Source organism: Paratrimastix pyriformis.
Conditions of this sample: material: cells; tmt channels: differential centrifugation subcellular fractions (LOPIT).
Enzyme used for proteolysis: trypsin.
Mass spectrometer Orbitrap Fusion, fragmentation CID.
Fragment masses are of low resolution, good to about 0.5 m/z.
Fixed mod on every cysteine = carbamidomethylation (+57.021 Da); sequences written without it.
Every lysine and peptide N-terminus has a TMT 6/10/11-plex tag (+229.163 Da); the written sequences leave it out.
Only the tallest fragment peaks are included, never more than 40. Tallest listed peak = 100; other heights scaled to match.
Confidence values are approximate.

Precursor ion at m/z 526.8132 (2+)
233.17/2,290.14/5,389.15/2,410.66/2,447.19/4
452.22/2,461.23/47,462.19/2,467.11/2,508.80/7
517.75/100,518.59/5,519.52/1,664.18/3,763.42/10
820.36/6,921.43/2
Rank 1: IFSSVGTL
Assignment confidence: 99%
Mods: only the fixed ones
Molecular formula: C46[13C]4H82N9[15N]O14
Precursor error: +0.2 ppm
Intensity explained: 64%
Bonds covered: 4 of 7
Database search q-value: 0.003
From protein: Uncharacterized protein (PAPYR_5406, A0ABQ8UI14)
Order taken from the database: I1-S4
Peak annotations: 233.17 y_2; 290.14 y_3; 389.15 y_4; 517.75 parent-H2O 2+; 664.18 b_4; 763.42 b_5; 820.36 b_6; 921.43 b_7